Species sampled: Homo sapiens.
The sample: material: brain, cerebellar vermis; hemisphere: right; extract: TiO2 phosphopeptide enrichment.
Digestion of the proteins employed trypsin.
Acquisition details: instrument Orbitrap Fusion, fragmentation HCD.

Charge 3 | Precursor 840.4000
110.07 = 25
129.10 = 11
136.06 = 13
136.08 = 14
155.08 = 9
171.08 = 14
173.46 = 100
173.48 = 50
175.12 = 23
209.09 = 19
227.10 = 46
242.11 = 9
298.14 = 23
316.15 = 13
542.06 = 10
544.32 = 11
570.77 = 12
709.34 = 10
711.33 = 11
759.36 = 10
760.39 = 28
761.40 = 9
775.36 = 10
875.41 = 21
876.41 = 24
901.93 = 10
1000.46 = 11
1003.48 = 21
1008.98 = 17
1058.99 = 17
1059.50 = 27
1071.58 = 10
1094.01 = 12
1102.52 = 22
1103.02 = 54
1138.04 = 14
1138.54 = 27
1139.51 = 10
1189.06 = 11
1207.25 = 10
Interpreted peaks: 110.07 = Imm-H, 136.08 = Imm-Y, 175.12 = y1+, 227.10 = b2-H2O+, 298.14 = b3-H2O+, 316.15 = b3+, 544.32 = y5+, 570.77 = y10++, 709.34 = y12++, 760.39 = y7+, 875.41 = y8+, 876.41 = y8+ iso1, 1003.48 = y9+, 1058.99 = y18++, 1059.50 = y18++ iso1, 1094.01 = y19-NH3++, 1102.52 = y19++, 1103.02 = y19++ iso1, 1138.04 = y20++, 1138.54 = y20++ iso1
Plausible peptides:
  [Acetyl]-TTASTSQVRQNYHQDSEAAINR - 0.90
Error: -0.6 ppm
Explained intensity: 56%
Bonds covered: 10 of 21
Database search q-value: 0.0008
Source protein: Ferritin heavy chain (FTH1, P02794)
Residues: 2-23
Neutral mass: 2518.178 Da